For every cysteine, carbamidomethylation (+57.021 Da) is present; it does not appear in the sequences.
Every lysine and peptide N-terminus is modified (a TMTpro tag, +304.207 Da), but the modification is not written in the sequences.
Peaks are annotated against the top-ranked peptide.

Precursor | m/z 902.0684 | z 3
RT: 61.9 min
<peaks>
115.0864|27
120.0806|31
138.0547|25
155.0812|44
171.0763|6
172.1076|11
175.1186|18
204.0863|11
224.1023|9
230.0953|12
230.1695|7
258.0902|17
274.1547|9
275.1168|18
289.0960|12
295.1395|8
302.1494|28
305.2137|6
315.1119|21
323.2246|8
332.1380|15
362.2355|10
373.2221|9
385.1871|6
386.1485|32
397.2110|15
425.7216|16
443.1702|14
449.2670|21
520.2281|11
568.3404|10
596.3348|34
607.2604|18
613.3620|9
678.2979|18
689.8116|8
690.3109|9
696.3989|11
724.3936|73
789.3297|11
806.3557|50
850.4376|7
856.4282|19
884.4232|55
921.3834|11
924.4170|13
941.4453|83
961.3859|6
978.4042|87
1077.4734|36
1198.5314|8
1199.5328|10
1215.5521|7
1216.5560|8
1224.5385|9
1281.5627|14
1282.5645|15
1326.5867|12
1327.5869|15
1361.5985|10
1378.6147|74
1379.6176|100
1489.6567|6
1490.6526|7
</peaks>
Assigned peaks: 175.1186 [y1 +R]; 520.2281 [y4 +GCQ]; 607.2604 [y5 +S]; 678.2979 [y6 +A]; 806.3557 [y7 +Q]; 921.3834 [y8 +D]; 978.4042 [y9 +G]; 1077.4734 [y10 +V]; 1224.5385 [y11 +F]; 1281.5627 [y12 +G]; 1378.6147 [y13 +P]; 689.8116 [y13^2+]; 362.2355 [b1 +G]; 449.2670 [b2 +S]; 596.3348 [b3 +F]; 724.3936 [b4 +Q]; 884.4232 [b5 +C]; 941.4453 [b6 +G]; 1198.5314 [b8 +PC]; 1326.5867 [b9 +Q]; 789.3297 [y7-NH3]; 961.3859 [y9-NH3]; 1361.5985 [y13-NH3]; 1489.6567 [y14-NH3]; 924.4170 [b6-NH3]; 568.3404 [a3]; 696.3989 [a4]; 856.4282 [a5]; 155.0812 [int(GP)]; 230.0953 [int(PC-CO)]; 258.0902 [int(PC)]; 289.0960 [int(QC)]; 302.1494 [int(PGF)]; 315.1119 [int(CGP)]; 386.1485 [int(PCQ)]; 443.1702 [int(QCGP)]; 120.0806 [imm. F]; 305.2137 [cleaved tag]; 690.3109 [y13^2+ iso1]; 1199.5328 [b8 iso1]; 1282.5645 [y12 iso1]; 1327.5869 [b9 iso1]; 1379.6176 [y13 iso1]; 1490.6526 [y14-NH3 iso1]
Sequence: GSFQCGPCQPGFVGDQASGCQR
Posterior probability: 99%
Formula: C105[13C]7H171N33[15N]2O37S3
Precursor mass error: -2.9 ppm
Explained intensity: 83%
Backbone bonds with an ion: 18 of 21
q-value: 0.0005
From protein: Cartilage oligomeric matrix protein (COMP, P49747)
Taxon: Homo sapiens
Residues whose order the peaks leave open: P7-C8, G19-Q21

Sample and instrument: This one is from Homo sapiens. The protease here was trypsin. Acquisition details: instrument Orbitrap Exploris 480, fragmentation HCD.